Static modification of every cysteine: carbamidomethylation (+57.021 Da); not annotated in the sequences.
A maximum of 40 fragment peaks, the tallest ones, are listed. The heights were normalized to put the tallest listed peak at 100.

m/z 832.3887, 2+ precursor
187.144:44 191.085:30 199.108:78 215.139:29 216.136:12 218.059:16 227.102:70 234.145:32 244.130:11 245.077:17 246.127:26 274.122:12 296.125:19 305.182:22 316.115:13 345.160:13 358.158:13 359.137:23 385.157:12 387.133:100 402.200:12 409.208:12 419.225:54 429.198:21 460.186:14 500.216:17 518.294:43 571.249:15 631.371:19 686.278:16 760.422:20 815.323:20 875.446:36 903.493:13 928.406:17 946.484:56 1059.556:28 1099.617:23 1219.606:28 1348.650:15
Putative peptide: SMPECLADEIVNASK [confident, 99%]
Share of listed intensity explained: 53% | Bond coverage: 9 of 14 | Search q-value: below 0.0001 | Source protein: 40S ribosomal protein S5 (LMXM_11_0960, E9ANP0) | Species: Leishmania mexicana | Measured neutral mass: 1662.763 Da | Residues the ladder does not order: S1-P3, C5-L6, E9-I10, S14-K15
Assignments: 191.09 = a_2, 216.14 = y_2-H2O, 234.15 = y_2, 305.18 = y_3, 316.12 = internal-ADE, 345.16 = internal-CLA, 358.16 = internal-DEI, 387.13 = internal-PEC, 402.20 = y_4-NH3, 419.23 = y_4, 429.20 = internal-LADE, 460.19 = internal-CLAD, 500.22 = internal-PECL, 518.29 = y_5, 686.28 = internal-PECLAD, 760.42 = y_7, 875.45 = y_8, 946.48 = y_9, 1219.61 = y_11, 1348.65 = y_12

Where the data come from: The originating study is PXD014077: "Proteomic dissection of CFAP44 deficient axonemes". Organism: Leishmania mexicana MHOM/GT/2001/U1103. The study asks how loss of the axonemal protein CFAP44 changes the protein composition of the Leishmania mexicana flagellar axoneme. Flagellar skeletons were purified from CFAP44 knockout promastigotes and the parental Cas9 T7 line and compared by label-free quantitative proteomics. Experimental condition: strain: MHOM/GT/2001/U1103 Cas9 T7; material: flagellar skeletons (axonemes) of promastigotes; genotype: parental (Cas9 T7); extract: detergent- and salt-insoluble flagellar skeleton fraction. The enzyme used for digestion was trypsin. Instrument: Q Exactive; fragmentation: HCD.